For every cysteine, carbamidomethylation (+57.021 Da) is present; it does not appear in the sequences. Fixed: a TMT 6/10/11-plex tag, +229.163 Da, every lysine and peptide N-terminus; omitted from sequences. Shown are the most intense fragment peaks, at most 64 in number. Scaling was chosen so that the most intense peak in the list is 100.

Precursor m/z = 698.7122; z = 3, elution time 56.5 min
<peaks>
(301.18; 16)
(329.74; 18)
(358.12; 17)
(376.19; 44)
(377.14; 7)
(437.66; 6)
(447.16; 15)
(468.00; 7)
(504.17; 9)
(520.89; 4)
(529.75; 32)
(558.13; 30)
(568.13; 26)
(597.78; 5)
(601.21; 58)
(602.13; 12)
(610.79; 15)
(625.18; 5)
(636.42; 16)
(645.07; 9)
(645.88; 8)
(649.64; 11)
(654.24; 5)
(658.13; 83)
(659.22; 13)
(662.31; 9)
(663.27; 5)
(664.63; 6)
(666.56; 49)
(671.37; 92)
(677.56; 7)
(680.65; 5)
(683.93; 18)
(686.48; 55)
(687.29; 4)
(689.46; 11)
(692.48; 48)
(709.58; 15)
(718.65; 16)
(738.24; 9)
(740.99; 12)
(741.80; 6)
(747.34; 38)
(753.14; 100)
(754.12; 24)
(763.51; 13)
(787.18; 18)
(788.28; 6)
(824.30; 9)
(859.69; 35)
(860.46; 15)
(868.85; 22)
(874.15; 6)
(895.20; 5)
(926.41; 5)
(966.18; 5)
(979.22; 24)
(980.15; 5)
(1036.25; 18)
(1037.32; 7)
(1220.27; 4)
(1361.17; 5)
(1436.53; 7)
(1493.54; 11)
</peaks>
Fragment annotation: 301.18: y4^2; 358.12: b1 or y1-H2O; 376.19: y1; 377.14: y1 13C; 437.66: y7^2; 447.16: y2; 504.17: y3; 529.75: y9^2; 558.13: y10^2 or b9-H2O^2; 568.13: b3; 601.21: y4; 602.13: y4 13C; 610.79: b10^2; 625.18: b4; 645.07: b11-H2O^2; 654.24: b11^2; 658.13: y5; 659.22: y5 13C; 662.31: y12-H2O^2; 671.37: y12^2; 692.48: parent-H2O^3; 709.58: b12-H2O^2; 718.65: b12^2; 738.24: b13-H2O^2; 747.34: b13^2; 753.14: b5; 754.12: b5 13C; 763.51: y14^2; 787.18: y6; 788.28: y6 13C; 824.30: b15^2; 859.69: b16^2; 868.85: y16^2; 874.15: y7; 979.22: b7; 980.15: b7 13C; 1036.25: b8; 1037.32: b8 13C; 1220.27: b10; 1436.53: b12; 1493.54: b13
Ranked matches:
  QPIGQPEGPSSEGPGAK (99%)
Theoretical neutral mass: 2093.1159 Da; Intensity explained: 77%; Backbone bonds with an ion: 13 of 16; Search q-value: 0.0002; Precursor neutral mass: 2093.115 Da

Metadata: This one is from Mus musculus. The proteins had been digested by trypsin. The fragmentation method was CID. Fragments were measured at unit resolution, so match them within 0.5 m/z.